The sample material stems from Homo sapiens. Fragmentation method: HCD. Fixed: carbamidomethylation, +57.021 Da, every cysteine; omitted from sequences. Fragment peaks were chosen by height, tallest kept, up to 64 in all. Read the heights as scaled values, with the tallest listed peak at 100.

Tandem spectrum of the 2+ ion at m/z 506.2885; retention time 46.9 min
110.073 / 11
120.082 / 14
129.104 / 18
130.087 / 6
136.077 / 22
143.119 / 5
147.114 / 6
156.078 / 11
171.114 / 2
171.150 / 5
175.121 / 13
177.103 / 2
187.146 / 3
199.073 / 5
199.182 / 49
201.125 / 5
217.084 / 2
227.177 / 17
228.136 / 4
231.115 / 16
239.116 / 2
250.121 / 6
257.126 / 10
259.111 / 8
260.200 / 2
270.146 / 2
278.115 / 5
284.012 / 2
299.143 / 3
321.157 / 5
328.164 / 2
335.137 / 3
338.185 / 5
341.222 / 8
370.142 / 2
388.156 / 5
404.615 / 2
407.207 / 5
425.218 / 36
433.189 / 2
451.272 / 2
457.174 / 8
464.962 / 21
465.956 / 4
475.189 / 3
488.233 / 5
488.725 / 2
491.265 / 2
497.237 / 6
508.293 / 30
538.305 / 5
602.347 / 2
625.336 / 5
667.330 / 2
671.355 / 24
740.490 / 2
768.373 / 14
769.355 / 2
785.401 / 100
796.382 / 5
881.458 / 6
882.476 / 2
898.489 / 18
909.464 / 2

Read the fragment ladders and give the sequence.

The precursor m/z of 506.2885 at charge 2+ translates to a neutral mass of 1010.562 Da.

y ions in order from the C-terminus, measured from water plus a proton (19.018):
y1 175.121: +156.103 = R
y2 338.185: +163.064 = Y
y3 451.272: +113.087 = L/I
y4 508.293: +57.021 = G
y5 671.355: +163.062 = Y
y6 785.401: +114.046 = N
y7 898.489: +113.088 = L/I
Difference between MH+ and the last y ion: 113.08 = L/I

The b ladder begins at 1.007 (a proton) and is read from the N-terminus:
b2 227.177: +226.170 = tentatively L/I + L/I
b3 341.222: +114.045 = N

We match the spectrum to LLNYGLYR, calculated mass 1010.555 Da. Caveat: nothing in these steps tells L from I.

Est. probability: 99%
Annotation: {"y1": 175.121, "y2": 338.185, "y3": 451.272, "y4": 508.293, "y5": 671.355, "y6": 785.401, "y7": 898.489, "b2": 227.177, "b3": 341.222, "y2-NH3": 321.157, "y4-NH3": 491.265, "y6-NH3": 768.373, "y7-NH3": 881.458, "a2": 199.182, "internal GL-CO": 143.119, "internal GL": 171.114, "internal LN": 228.136, "internal NY-CO": 250.121, "internal NY": 278.115, "internal NYG": 335.137, "Y immonium": 136.077}